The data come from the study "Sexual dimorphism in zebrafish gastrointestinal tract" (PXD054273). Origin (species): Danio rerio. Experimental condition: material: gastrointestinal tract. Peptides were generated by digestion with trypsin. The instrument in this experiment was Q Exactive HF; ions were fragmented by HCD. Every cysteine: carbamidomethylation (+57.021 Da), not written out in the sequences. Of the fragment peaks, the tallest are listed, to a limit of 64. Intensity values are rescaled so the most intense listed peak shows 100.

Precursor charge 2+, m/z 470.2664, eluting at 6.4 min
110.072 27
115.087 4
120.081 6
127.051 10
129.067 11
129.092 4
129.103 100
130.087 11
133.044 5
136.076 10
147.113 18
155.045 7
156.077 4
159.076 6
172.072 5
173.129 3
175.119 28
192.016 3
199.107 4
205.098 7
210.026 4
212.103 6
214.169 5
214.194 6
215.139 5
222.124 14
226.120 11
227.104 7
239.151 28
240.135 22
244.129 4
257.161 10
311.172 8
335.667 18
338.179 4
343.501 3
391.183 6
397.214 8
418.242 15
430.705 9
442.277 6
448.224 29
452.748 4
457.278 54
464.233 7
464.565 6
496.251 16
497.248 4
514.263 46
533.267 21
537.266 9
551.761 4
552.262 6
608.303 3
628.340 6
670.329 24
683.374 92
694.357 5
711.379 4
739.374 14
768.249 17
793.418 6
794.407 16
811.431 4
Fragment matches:
147.11: y1 +K
457.28: y4 +PNV
683.37: y6 +PE
811.43: y7 +Q
257.16: b2 +KQ
694.36: b6
793.42: b7 +V
397.21: b7(2+)
129.10: y1-H2O
130.09: y1-NH3
794.41: y7-NH3
239.15: b2-H2O
240.14: b2-NH3
311.17: int. PNV
537.27: int. PEPNV
Peptide call: KQPEPNVK
Certainty: 98%
Mods: none
Elemental formula: C41H70N12O13
Calculated monoisotopic mass: 938.5185 Da
Precursor error: -0.3 ppm
Matched intensity: 45%
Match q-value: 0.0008
Order taken from the database: P3-E4, P5-N6